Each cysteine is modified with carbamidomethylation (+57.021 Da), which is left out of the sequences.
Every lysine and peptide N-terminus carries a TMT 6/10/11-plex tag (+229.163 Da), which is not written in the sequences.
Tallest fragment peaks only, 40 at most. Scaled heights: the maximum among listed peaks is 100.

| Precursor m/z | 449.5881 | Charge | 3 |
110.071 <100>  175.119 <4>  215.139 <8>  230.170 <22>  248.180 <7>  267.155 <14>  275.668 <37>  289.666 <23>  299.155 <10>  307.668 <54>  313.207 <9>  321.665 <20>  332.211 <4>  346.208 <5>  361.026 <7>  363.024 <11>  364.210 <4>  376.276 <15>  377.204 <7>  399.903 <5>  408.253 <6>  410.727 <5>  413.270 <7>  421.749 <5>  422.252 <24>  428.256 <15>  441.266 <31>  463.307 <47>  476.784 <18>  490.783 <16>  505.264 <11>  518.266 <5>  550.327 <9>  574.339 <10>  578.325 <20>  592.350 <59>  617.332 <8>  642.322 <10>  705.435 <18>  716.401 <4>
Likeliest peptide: M(ox)QHLESK (prob. 0.99)
Formula: C52[13C]8H101N13[15N]2O17S
Precursor error: -0.4 ppm
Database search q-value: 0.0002
Measured neutral mass: 1345.742 Da
Stretches of unproven order: none
Fragment ions: 110.071 immonium H; 230.170 tag ion; 321.665 b3++; 376.276 y1+; 377.204 b1+; 421.749 y5++; 428.256 p-CH4SO+++; 441.266 b2-CH4SO+; 463.307 y2+; 505.264 b2+; 574.339 y3-H2O+; 578.325 b3-CH4SO+; 592.350 y3+; 642.322 b3+; 705.435 y4+

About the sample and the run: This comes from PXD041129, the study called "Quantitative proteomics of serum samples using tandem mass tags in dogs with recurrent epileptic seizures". This sample is of Canis lupus origin. The sample: material: serum. Proteolysis: trypsin. Data were collected on Q Exactive.